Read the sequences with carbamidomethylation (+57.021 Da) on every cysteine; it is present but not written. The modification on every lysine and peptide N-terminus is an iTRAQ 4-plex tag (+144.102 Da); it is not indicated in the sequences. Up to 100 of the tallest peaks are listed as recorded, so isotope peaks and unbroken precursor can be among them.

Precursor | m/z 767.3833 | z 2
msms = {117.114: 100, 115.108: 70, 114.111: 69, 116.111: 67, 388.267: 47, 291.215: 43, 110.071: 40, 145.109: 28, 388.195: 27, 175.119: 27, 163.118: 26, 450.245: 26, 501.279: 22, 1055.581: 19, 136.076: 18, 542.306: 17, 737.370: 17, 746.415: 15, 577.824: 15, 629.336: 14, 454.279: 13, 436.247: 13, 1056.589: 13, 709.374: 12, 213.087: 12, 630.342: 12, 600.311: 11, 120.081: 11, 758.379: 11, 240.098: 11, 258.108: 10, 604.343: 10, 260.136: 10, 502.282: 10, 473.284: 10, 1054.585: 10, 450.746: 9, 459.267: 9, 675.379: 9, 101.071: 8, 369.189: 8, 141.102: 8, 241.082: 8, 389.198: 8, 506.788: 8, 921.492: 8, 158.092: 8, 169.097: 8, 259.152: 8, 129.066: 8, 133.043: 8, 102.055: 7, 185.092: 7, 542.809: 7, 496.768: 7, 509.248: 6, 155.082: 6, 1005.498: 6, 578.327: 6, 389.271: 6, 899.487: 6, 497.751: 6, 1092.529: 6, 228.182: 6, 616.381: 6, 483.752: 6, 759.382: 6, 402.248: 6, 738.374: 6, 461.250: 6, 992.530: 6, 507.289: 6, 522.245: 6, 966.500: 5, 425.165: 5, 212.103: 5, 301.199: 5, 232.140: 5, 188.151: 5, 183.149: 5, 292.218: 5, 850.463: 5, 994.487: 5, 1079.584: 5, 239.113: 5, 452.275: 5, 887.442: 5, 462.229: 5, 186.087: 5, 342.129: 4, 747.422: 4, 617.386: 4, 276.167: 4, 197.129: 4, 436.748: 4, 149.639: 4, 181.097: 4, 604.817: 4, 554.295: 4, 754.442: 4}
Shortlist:
1. EPASGSDAASIQTR (fairly confident)
Calculated mass: 1532.7552 Da; Mass error: -2.1 ppm; Share of listed intensity explained: 35%; Cleavages seen: 7 of 13; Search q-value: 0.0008; Protein match: Complex I assembly factor ACAD9, mitochondrial (Acad9, Q8JZN5); Species: Mus musculus; Cleavage: one end was not made by the enzyme; Stretches of unproven order: E1-A3, G5-D7, S10-Q12
Identified fragments: 101.071 imm. Q | 102.055 imm. E | 114.111 reporter | 115.108 reporter | 116.111 reporter | 117.114 reporter | 145.109 whole tag | 158.092 y1-NH3 | 175.119 y1 | 276.167 y2 | 604.343 y5 | 675.379 y6 | 746.415 y7 | 747.422 y7 13C | 758.379 parent-H2O++ | 1005.498 y10 | 1092.529 y11

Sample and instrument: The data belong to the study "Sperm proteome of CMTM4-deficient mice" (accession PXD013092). Material from Mus musculus was analysed. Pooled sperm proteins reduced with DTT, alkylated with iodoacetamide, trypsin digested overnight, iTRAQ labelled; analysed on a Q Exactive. The sample: material: sperm; itraq mix: Cmtm4 knockout and wild type. Digestion protease: trypsin. Instrument: Q Exactive.